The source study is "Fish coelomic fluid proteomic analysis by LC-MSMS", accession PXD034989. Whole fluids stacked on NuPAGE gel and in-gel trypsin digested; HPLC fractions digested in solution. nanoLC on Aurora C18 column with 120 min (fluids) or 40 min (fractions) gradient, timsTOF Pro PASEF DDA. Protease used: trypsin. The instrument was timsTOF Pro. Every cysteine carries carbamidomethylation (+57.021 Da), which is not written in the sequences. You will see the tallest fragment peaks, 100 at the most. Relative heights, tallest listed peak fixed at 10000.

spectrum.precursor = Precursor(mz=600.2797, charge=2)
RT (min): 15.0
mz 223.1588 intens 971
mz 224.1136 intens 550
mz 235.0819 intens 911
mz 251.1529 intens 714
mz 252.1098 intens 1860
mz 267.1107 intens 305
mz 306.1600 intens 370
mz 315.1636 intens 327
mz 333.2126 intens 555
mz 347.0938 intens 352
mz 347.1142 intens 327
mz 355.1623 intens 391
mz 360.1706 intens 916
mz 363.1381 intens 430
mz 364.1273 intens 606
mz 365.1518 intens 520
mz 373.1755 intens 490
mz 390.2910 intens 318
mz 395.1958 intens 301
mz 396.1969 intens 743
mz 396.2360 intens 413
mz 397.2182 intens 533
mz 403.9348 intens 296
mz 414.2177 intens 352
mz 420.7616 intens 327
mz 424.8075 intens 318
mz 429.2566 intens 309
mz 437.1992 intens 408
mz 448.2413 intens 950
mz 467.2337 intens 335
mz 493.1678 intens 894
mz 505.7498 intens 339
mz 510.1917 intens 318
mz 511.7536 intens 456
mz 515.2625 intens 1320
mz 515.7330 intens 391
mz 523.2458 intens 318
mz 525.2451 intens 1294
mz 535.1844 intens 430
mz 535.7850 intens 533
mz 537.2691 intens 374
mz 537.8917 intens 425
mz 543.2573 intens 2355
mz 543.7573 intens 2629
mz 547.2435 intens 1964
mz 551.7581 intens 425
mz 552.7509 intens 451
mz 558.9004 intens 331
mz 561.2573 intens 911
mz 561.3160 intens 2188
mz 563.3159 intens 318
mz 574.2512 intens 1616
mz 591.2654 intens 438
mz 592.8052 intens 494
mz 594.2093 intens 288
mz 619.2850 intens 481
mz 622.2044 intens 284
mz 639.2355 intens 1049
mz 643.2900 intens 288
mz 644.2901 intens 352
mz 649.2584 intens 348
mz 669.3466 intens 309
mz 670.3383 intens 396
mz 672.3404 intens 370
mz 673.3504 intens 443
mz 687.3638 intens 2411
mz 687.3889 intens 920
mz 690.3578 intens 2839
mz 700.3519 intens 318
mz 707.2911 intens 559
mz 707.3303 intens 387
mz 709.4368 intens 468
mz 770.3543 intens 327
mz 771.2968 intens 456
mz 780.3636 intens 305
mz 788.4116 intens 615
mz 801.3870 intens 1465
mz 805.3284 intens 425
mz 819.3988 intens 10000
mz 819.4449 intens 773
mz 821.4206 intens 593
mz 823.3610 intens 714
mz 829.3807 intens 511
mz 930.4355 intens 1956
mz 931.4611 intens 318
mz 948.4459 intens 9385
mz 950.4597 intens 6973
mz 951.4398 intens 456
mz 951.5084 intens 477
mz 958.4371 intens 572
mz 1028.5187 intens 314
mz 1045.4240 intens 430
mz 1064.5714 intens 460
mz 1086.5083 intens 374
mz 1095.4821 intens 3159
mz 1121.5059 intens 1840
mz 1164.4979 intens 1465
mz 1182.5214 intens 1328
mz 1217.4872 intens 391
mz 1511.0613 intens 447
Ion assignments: 306.16 y2 +MR | 448.24 y4 +AA | 561.32 y5 +L | 690.36 y6 +E | 819.40 y7 +E | 948.45 y8 +E | 543.26 y9^2 +H | 252.11 b2 +NH | 510.19 b4 +EE | 639.24 b5 +E | 823.36 b7 +LA | 360.17 y3-NH3 | 672.34 y6-H2O | 801.39 y7-H2O | 930.44 y8-H2O | 235.08 b2-NH3 | 363.14 b3-H2O | 364.13 b3-NH3 | 493.17 b4-NH3 | 622.20 b5-NH3 | 224.11 a2 | 591.27 parent-H2O^2 | 267.11 int. HE | 543.76 y9^2 M+1
Top candidate: NHEEELAAMR [50%]; else NHEEEIAAMR [50%]
Mass alone cannot separate the I and L versions.
Neutral mass: 1198.545 Da